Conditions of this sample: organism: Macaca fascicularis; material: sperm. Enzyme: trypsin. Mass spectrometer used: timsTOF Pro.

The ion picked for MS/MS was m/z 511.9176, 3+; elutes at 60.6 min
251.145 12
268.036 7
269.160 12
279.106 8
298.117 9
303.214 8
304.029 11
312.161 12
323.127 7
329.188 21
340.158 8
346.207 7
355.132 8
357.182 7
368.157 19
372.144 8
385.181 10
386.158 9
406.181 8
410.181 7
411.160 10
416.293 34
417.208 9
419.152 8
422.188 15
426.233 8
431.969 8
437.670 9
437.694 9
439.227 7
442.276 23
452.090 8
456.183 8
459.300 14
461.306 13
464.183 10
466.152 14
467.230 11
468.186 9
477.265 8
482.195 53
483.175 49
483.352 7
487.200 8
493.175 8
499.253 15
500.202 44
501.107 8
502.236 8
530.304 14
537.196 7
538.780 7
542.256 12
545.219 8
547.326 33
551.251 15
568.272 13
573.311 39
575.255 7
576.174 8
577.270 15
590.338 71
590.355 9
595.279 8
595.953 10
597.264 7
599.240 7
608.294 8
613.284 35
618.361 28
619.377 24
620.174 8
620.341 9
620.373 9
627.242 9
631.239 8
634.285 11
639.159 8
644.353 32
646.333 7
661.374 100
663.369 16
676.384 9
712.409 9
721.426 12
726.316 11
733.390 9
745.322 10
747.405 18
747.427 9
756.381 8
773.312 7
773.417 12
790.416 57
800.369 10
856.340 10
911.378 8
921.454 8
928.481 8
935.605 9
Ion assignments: 329.188 y2-NH3; 357.182 a4; 368.157 b4-NH3; 385.181 b4; 442.276 y3-NH3; 459.300 y3; 482.195 b5-H2O; 483.175 b5-NH3; 500.202 b5; 573.311 y4-NH3; 590.338 y4; 595.279 b6-H2O; 613.284 b6; 644.353 y5-NH3; 646.333 y11²⁺; 661.374 y5; 726.316 b7-H2O; 790.416 y6; 856.340 b8-NH3; 921.454 y7
Proposed sequence: QNAADIMEAMLK[Carbamyl]R
Reliability: 90%
Also possible: none
Theoretical neutral mass: 1532.7439 Da
Mass error: -8.4 ppm
Backbone bonds with an ion: 8 of 12
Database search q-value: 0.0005
Precursor neutral mass: 1532.731 Da
Order not shown by the fragments: Q1-N2, L11-R13